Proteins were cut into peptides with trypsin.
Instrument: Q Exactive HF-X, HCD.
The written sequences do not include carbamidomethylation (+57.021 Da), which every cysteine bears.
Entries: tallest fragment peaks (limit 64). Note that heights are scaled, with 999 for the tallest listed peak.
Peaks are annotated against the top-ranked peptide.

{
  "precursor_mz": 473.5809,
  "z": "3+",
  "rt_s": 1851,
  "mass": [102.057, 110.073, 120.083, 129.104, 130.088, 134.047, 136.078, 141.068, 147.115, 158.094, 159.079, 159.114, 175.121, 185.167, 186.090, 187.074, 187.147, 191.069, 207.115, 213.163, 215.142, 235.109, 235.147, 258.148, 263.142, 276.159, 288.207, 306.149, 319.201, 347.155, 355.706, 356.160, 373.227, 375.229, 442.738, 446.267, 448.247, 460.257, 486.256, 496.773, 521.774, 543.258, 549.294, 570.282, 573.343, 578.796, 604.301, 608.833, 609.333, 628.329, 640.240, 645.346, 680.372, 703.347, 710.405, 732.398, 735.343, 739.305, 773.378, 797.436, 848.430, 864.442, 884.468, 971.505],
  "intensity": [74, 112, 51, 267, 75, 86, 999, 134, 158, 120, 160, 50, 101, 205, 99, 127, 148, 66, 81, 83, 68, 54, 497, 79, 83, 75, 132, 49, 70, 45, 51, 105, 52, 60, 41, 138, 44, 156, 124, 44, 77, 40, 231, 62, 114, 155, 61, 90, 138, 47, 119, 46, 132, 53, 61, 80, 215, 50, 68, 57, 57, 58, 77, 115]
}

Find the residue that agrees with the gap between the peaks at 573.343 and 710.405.
The difference is 137.062, which corresponds to histidine (H), residue mass 137.059.

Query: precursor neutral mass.
1417.721 Da [(m/z − 1.00728) × 3].

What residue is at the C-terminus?
R, arginine.

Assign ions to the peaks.
102.057 (immonium E), 110.073 (immonium H), 136.078 (immonium Y), 141.068 (int AS-H2O), 158.094 (y1-NH3), 159.079 (int AS), 175.121 (y1), 186.090 (int NA), 235.147 (a2), 263.142 (b2), 355.706 (y6²⁺), 442.738 (y8²⁺), 460.257 (y4), 486.256 (y9²⁺), 521.774 (y10²⁺), 570.282 (y11-NH3²⁺), 573.343 (y5), 578.796 (y11²⁺), 628.329 (y12²⁺), 710.405 (y6), 797.436 (y7), 884.468 (y8), 971.505 (y9)

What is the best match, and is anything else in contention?
YVNASSSHLGVER
Certainty: high, 99%
Could also be: -
Likely interfering peptide: GEEIKDTVTETAK, charge 3, m/z 474.25; its peaks: 147.115 (y1), 187.074 (b2), 319.201 (y3), 448.247 (y4), 549.294 (y5), 773.378 (b7), 864.442 (y8)